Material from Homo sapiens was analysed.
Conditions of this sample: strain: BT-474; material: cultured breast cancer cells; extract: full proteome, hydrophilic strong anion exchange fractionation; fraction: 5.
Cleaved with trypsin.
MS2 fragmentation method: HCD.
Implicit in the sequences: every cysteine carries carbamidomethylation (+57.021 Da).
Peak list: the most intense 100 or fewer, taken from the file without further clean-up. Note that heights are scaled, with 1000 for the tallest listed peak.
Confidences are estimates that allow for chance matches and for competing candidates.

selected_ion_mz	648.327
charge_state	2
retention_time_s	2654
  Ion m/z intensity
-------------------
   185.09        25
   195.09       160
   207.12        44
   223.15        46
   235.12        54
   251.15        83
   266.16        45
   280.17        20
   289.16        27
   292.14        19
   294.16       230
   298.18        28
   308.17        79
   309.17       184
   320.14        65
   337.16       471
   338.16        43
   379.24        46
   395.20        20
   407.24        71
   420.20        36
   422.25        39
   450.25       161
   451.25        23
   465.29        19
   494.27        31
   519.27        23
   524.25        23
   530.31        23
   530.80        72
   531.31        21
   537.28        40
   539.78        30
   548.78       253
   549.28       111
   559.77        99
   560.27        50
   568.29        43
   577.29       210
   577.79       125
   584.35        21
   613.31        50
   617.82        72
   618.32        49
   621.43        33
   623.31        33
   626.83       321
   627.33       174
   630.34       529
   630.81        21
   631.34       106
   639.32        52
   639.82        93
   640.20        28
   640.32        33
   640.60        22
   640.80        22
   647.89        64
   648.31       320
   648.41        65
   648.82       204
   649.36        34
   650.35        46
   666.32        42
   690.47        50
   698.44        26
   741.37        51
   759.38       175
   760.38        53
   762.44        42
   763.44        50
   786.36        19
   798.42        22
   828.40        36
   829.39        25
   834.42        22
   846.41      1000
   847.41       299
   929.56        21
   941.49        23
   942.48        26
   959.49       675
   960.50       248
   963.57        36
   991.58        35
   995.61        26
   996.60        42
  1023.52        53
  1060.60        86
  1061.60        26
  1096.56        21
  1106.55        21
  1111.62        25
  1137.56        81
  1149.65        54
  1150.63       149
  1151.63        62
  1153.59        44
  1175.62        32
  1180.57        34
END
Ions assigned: 289.16 is y2+, 420.20 is y3+, 630.34 is y5+, 759.38 is y6+, 846.41 is y7+, 959.49 is y8+, 1096.56 is y9+, 548.78 is y9++, 577.29 is y10++, 337.16 is b3+, 450.25 is b4+, 537.28 is b5+, 666.32 is b6+, 613.31 is y5-NH3+, 741.37 is y6-H2O+, 828.40 is y7-H2O+, 829.39 is y7-NH3+, 941.49 is y8-H2O+, 539.78 is y9-H2O++, 568.29 is y10-H2O++, 519.27 is b5-H2O+, 309.17 is a3+, 422.25 is a4+, 639.32 is p-H2O++, 639.82 is p-NH3++, 195.09 is int. GH, 223.15 is int. HL-CO, 251.15 is int. HL, 308.17 is int. GHL, 395.20 is int. GHLS, 338.16 is b3+ iso1, 451.25 is b4+ iso1, 549.28 is y9++ iso1, 577.79 is y10++ iso1, 631.34 is y5+ iso1, 640.32 is p-NH3++ iso1, 760.38 is y6+ iso1, 847.41 is y7+ iso1, 960.50 is y8+ iso1
Best match: (+43.01)-VGHLSEPLMNR, very high
PTMs: carbamylation on the N-terminus
Elemental formula: C54H90N18O17S
Intensity explained: 61%
From protein: FAST kinase domain-containing protein 4 (TBRG4, Q969Z0)
Residues: 231-241
Taxon: Homo sapiens
Residues whose order the peaks leave open: P7-L8, N10-R11